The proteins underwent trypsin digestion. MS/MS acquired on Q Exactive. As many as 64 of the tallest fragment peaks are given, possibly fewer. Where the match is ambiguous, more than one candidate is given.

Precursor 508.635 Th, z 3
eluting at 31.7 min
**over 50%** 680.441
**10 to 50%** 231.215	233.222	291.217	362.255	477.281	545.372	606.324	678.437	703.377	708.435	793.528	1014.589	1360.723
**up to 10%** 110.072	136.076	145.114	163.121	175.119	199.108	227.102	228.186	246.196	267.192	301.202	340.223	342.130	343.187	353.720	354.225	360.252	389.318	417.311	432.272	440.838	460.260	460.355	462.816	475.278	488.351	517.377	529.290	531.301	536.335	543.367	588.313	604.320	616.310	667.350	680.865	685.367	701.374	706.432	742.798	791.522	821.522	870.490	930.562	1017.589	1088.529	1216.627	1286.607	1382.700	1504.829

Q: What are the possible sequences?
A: [+144.1021]-K[+144.1021]AGYLPEDAK[+144.1021]
Conf.: good, 90%
Other contenders: none

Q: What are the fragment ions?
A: 680.44 = a4, 708.44 = b4, 362.26 = y2, 703.38 = y5, 545.37 = b3, 477.28 = y3, 291.22 = y1, 606.32 = y4, 793.53 = a5, 821.52 = b5, 136.08 = immonium Y, 588.31 = y4-H2O, 389.32 = a1, 417.31 = b1, 488.35 = b2, 517.38 = a3, 342.13 = internal PED, 460.36 = a2, 460.26 = y3-NH3, 685.37 = y5-H2O, 343.19 = y5-H2O 2+